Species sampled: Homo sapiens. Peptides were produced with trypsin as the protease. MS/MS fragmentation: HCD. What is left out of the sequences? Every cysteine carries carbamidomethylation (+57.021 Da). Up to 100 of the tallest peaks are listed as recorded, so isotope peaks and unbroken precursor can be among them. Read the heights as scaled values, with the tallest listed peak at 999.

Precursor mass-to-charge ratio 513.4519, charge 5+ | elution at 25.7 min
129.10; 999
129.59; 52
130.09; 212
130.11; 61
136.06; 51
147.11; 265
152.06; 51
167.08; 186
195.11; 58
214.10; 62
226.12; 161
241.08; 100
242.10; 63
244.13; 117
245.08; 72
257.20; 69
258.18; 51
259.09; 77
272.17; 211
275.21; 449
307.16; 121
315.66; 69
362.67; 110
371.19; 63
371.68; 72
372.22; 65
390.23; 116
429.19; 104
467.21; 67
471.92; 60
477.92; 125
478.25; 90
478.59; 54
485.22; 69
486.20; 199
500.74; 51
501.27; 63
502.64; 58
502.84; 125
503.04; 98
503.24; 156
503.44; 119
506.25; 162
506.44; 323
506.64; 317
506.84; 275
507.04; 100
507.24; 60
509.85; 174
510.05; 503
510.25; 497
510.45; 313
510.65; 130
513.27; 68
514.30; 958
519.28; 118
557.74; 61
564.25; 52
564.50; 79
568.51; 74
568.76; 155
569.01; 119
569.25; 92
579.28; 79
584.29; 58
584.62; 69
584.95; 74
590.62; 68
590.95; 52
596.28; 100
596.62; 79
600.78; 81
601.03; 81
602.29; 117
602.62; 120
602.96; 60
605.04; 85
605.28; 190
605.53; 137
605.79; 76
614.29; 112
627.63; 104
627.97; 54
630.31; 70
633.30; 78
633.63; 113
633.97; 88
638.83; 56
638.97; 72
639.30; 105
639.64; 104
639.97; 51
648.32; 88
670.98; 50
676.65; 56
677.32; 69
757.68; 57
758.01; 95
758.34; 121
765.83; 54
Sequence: QMKDKQDEEQRLKEEEEDKK (confident, 99%)
PTMs: none
Chemical formula: C104H175N31O42S
Theoretical neutral mass: 2562.2232 Da
Intensity explained: 44%
Cleavages seen: 7 of 19
Protein match: Calreticulin (CALR, P27797)
Protein's organism: Homo sapiens
Peak annotations: 129.10 -> y1-H2O, 129.59 -> y2-NH3^2, 130.09 -> y1-NH3, 130.11 -> y1-H2O M+1, 147.11 -> y1, 242.10 -> b2-H2O, 257.20 -> y2-H2O, 258.18 -> y2-NH3, 275.21 -> y2, 307.16 -> b5-H2O^2, 315.66 -> y5-H2O^2, 371.19 -> b6-H2O^2, 371.68 -> b6-NH3^2, 372.22 -> y3-H2O, 390.23 -> y3, 429.19 -> b7-NH3^2, 477.92 -> y11^3, 478.25 -> y11^3 M+1, 478.59 -> y11^3 M+2, 485.22 -> b4-H2O, 486.20 -> b4-NH3, 501.27 -> y4-H2O, 509.85 -> precursor-H2O^5, 510.05 -> precursor-NH3^5, 510.25 -> precursor-NH3^5 M+1, 510.45 -> precursor-NH3^5 M+2, 510.65 -> precursor-NH3^5 M+3, 519.28 -> y4, 557.74 -> b9-H2O^2, 602.29 -> y14^3, 602.62 -> y14^3 M+1, 602.96 -> y14^3 M+2, 614.29 -> b5-NH3, 630.31 -> y5-H2O, 648.32 -> y5